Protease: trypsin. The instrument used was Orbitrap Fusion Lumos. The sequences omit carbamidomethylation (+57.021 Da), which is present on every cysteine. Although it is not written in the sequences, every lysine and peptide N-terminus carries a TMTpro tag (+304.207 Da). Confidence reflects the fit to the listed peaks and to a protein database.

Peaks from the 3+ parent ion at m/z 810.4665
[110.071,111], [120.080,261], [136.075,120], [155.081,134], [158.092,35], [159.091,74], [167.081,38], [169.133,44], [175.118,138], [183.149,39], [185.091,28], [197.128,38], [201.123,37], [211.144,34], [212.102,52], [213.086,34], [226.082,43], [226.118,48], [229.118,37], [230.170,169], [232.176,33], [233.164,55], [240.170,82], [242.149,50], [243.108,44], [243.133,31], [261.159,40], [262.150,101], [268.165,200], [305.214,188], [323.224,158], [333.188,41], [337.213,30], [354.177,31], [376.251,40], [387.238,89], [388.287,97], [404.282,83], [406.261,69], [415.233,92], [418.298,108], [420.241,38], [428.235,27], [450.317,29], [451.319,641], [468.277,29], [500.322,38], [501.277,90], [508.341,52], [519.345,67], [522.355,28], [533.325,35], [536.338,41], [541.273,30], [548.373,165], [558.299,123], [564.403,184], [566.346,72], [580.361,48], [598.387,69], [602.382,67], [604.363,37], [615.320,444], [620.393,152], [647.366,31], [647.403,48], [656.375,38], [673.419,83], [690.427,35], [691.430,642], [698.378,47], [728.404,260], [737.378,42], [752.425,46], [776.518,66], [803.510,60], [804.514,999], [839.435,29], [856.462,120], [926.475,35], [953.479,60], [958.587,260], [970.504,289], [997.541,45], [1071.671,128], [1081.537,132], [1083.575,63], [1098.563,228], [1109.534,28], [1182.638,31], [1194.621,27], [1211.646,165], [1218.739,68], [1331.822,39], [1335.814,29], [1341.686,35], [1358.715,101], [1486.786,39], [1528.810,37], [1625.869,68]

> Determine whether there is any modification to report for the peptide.
No, nothing to report.

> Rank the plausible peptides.
TLTALPGLFLQNQLGGPAASR
Confidence in the match: 0.99

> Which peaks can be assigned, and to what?
120.080	Imm-F
155.081	internal PG
158.092	y1-NH3
175.118	y1
183.149	internal LP-CO
211.144	internal LP
212.102	internal GGP
226.118	internal GPA
233.164	internal LF-CO
242.149	internal LQ
243.108	internal QN
261.159	internal LF
262.150	y2
268.165	internal LPG
305.214	cleaved tag
333.188	y3
406.261	b1
415.233	internal PGLF
501.277	y5
519.345	b2
541.273	y6-NH3
558.299	y6
602.382	b3-H2O
615.320	y7
620.393	b3
656.375	internal PGLFLQ
673.419	b4-H2O
691.430	b4
728.404	y8
776.518	a5
804.514	b5
839.435	y9-NH3
856.462	y9
953.479	y10-NH3
958.587	b7
970.504	y10
1071.671	b8
1081.537	y11-NH3
1098.563	y11
1194.621	y12-NH3
1211.646	y12
1218.739	b9
1331.822	b10
1341.686	y13-NH3
1358.715	y13
1528.810	y15
1625.869	y16

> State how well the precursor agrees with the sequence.
The deviation from the calculated m/z of 810.4660 is +0.6 ppm.

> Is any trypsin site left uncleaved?
The peptide contains none.

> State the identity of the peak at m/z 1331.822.
The peak at m/z 1331.822 is assigned to b10, which represents the first 10 residues (TLTALPGLFL), charge 1+.